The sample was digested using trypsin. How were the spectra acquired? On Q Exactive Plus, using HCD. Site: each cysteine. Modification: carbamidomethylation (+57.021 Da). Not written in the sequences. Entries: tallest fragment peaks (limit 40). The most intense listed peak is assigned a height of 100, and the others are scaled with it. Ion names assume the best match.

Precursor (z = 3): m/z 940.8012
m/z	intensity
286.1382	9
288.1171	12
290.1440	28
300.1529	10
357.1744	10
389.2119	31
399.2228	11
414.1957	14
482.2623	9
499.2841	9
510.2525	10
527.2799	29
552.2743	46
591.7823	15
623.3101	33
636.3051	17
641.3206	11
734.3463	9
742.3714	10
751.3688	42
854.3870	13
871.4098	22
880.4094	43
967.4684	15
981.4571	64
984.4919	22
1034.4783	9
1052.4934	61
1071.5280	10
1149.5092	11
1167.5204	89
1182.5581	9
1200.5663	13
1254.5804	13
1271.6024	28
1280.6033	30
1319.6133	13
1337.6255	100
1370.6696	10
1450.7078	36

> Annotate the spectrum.
y2 +DR	290.1440
y3 +V	389.2119
y4 +Y	552.2743
y5 +A	623.3101
y6 +Q	751.3688
y7 +E	880.4094
y8 +T	981.4571
y9 +A	1052.4934
y10 +D	1167.5204
y11 +L	1280.6033
y12 +G	1337.6255
y13 +L	1450.7078
b3 +AVE	300.1529
b4 +N	414.1957
b5 +I	527.2799
b6 +N	641.3206
b7 +T	742.3714
b8 +E	871.4098
b9 +I	984.4919
b10 +S	1071.5280
b11 +E	1200.5663
b12 +A	1271.6024
b13 +V	1370.6696
y6-NH3	734.3463
y9-H2O	1034.4783
y10-H2O	1149.5092
y12-H2O	1319.6133
b5-NH3	510.2525
b8-NH3	854.3870
b9-NH3	967.4684
b11-H2O	1182.5581
b12-NH3	1254.5804
a5	499.2841
internal GLD	286.1382
internal SEA	288.1171
internal ENI	357.1744
internal LGLD	399.2228

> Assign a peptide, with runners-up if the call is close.
AVENINTEISEAVLGLDATEQAYVDR
Confidence: very high
Lower-ranked matches: none in contention

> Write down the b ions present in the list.
b3, b4, b5, b6, b7, b8, b9, b10, b11, b12 and b13.

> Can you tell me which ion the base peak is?
m/z 1337.6255 is assigned as y12, that is, the last 12 residues (GLDATEQAYVDR), charge 1+.

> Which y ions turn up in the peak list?
y2, y3, y4, y5, y6, y7, y8, y9, y10, y11, y12 and y13.

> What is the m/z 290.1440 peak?
The ion y2 gives the peak at m/z 290.1440; it corresponds to the last 2 residues (DR), charge 1+.